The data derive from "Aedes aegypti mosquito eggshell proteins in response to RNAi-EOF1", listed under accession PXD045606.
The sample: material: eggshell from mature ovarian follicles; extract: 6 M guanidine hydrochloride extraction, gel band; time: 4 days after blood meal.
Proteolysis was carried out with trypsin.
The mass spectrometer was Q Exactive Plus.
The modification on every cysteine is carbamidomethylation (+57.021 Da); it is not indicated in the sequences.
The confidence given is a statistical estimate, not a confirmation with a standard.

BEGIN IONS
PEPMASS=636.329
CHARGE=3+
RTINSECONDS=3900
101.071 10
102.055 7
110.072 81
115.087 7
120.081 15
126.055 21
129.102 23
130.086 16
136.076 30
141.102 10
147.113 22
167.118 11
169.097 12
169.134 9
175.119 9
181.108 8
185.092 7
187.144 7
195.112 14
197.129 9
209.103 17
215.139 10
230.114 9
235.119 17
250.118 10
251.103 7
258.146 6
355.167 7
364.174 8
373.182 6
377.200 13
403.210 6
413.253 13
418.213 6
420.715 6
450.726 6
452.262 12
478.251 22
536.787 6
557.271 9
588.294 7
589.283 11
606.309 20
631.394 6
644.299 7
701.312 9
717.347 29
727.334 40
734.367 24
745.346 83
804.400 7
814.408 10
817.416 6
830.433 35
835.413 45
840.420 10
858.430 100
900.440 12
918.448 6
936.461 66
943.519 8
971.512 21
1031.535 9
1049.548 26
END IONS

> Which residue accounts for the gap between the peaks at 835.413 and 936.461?
The difference is 101.048, which corresponds to threonine (T), residue mass 101.048.

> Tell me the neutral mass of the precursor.
In daltons, 1905.965, from (m/z − 1.00728) × 3.

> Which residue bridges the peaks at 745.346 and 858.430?
Gap: 113.084 | Match: leucine or isoleucine (L/I) | Residue mass: 113.084

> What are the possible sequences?
GLRDDSTILTTQQTTEK [very strong]

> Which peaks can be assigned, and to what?
mz,ion
101.071,imm. Q
102.055,imm. E
129.102,y1-H2O
130.086,y1-NH3
147.113,y1
187.144,int TI-CO
197.129,int TI-H2O
215.139,int TI
230.114,int TQ
258.146,y2-H2O
364.174,b7-H2O 2+
373.182,b7 2+
377.200,y3
418.213,y7 2+
420.715,b8-H2O 2+
478.251,y4
536.787,b10 2+
557.271,b5
588.294,y5-H2O
589.283,y5-NH3
606.309,y5
644.299,b6
717.347,y6-NH3
727.334,b7-H2O
734.367,y6
745.346,b7
830.433,a8
835.413,y7
840.420,b8-H2O
858.430,b8
918.448,y8-H2O
936.461,y8
943.519,a9
971.512,b9
1031.535,y9-H2O
1049.548,y9